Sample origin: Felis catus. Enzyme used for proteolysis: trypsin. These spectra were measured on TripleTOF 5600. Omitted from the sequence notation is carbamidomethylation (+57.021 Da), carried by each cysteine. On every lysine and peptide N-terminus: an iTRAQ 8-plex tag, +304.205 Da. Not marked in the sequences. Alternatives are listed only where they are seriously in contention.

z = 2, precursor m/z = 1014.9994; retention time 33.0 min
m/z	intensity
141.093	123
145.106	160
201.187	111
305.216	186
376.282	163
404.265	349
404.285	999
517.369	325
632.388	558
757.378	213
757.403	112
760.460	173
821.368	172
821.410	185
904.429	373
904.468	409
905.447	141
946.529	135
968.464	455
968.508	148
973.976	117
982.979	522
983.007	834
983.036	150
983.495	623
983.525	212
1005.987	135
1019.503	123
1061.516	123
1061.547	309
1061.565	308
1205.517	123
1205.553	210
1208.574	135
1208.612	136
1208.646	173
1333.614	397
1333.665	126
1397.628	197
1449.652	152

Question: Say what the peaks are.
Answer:
  404.29 b1
  983.01 p-CH4SO^2+
  632.39 b3
  968.46 y8
  1333.61 y12-CH4SO
  517.37 b2
  1061.55 b7
  1205.55 y11-CH4SO
  1397.63 y12
  305.22 whole tag
  760.46 b4
  821.37 y7
  376.28 a1
  1208.61 b8
  946.53 b6
  1005.99 p-H2O^2+

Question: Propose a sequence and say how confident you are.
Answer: VLDQGEDFPVSEM(+15.99)SR (99%)

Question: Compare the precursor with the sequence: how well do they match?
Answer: The error is +3.2 ppm, given a calculated m/z of 1014.9961.

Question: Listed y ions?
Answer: y7, y8 and y12.

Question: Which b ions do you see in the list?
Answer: b1, b2, b3, b4, b6, b7 and b8.